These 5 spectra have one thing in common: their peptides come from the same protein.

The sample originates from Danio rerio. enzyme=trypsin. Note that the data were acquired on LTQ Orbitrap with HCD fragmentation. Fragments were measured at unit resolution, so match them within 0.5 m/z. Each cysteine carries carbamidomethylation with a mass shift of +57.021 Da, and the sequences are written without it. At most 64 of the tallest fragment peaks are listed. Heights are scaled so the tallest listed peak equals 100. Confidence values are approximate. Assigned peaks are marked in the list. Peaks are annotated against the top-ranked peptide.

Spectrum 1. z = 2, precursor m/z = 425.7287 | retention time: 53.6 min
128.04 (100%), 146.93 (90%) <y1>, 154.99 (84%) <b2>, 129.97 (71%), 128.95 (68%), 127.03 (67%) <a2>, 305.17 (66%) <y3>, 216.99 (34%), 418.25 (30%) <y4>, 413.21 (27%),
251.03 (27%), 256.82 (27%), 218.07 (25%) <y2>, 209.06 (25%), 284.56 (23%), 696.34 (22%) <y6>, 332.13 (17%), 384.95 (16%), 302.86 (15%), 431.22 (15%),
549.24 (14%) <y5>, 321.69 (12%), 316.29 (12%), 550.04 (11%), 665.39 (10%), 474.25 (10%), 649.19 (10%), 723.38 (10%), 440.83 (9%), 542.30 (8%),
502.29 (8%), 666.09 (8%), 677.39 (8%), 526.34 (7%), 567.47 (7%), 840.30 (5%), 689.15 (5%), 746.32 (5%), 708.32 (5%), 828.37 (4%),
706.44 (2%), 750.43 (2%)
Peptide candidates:
1. GPFMISAK (near certain, 99%)

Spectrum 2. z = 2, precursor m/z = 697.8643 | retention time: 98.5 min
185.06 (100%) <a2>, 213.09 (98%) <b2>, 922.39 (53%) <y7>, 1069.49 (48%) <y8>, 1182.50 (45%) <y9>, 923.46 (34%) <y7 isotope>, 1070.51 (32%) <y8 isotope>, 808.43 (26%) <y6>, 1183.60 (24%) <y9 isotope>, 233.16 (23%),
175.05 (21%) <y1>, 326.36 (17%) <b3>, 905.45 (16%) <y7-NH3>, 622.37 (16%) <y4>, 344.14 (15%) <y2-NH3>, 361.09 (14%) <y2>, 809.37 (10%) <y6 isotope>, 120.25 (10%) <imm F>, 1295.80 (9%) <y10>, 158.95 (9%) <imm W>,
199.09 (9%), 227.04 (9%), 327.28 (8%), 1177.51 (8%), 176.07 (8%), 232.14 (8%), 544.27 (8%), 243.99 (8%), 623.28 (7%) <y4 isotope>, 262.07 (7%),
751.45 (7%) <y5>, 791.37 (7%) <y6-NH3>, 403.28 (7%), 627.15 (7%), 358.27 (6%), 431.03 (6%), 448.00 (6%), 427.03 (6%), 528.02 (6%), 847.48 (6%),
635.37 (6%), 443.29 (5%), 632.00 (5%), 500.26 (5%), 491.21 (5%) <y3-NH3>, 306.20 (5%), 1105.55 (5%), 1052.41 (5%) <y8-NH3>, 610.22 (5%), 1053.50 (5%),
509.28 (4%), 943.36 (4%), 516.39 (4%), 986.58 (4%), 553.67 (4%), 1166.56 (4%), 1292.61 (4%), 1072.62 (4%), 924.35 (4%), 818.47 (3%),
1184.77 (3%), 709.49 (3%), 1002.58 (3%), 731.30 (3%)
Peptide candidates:
1. VLLFNGENFWR (near certain, 99%)

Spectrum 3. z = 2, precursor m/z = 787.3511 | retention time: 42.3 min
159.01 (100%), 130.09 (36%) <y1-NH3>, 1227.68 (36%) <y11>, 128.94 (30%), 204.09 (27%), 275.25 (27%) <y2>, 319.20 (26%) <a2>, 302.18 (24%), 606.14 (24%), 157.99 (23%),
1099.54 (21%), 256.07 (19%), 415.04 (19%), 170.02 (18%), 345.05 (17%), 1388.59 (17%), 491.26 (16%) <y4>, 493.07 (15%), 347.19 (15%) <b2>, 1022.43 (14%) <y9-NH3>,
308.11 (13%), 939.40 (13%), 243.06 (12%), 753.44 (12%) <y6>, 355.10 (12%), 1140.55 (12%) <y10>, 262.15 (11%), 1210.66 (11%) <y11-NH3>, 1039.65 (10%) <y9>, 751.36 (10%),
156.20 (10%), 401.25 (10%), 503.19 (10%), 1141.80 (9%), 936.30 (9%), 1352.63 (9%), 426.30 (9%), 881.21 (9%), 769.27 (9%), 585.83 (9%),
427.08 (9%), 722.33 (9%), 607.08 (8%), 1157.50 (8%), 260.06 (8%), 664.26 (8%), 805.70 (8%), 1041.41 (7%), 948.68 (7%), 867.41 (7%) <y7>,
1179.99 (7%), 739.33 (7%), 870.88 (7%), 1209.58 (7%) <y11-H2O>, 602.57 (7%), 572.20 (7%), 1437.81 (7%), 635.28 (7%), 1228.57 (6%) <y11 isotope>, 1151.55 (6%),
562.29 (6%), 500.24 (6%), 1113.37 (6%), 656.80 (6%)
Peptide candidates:
1. WCSTTANFDTDKK (near certain, 99%)

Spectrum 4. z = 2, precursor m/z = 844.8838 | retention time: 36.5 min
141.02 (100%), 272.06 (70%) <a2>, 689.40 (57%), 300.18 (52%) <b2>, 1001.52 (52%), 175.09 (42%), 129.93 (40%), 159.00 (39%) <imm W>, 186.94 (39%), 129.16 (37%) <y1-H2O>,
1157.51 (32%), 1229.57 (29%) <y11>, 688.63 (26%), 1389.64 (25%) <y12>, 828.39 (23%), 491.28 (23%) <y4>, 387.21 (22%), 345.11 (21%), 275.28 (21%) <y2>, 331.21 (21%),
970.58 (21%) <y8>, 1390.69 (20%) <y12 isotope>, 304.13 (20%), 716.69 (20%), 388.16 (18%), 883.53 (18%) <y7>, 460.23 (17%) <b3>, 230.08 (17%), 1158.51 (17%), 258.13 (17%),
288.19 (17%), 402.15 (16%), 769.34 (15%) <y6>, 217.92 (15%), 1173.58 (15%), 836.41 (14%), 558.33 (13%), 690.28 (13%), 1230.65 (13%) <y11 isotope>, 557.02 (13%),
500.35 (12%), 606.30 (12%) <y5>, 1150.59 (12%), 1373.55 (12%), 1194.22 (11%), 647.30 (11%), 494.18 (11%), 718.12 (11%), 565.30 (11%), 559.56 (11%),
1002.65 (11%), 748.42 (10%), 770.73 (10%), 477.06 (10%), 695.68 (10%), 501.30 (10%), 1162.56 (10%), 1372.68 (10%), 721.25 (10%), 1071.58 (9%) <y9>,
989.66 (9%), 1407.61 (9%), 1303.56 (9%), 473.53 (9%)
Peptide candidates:
1. LWCGTTSNYDTDKK (near certain, 99%)

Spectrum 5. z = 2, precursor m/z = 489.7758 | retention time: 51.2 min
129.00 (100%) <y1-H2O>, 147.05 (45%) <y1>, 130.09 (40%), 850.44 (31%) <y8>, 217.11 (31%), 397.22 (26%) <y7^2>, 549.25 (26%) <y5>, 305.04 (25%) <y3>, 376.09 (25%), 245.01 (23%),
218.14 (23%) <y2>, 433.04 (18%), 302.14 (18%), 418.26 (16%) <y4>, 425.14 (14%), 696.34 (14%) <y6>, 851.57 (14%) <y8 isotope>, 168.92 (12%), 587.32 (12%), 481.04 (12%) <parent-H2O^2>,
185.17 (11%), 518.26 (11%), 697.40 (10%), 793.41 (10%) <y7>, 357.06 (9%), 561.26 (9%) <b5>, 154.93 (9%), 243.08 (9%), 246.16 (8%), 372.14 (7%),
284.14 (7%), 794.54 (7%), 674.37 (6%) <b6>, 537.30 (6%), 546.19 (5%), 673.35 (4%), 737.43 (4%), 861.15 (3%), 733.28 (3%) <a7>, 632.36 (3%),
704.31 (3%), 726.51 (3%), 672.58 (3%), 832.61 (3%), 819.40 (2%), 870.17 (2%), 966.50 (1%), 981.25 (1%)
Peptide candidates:
1. KGPFMISAK (near certain, 99%)

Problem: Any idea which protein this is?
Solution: Matrix metalloproteinase-9 (mmp9, Q7T317).

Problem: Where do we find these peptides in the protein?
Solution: WCSTTANFDTDKK (314-326), LWCGTTSNYDTDKK (371-384), KGPFMISAK (524-532), GPFMISAK (525-532), VLLFNGENFWR (597-607).

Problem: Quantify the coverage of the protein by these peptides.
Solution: The peptides cover 47 of the 680 residues, i.e. 7%.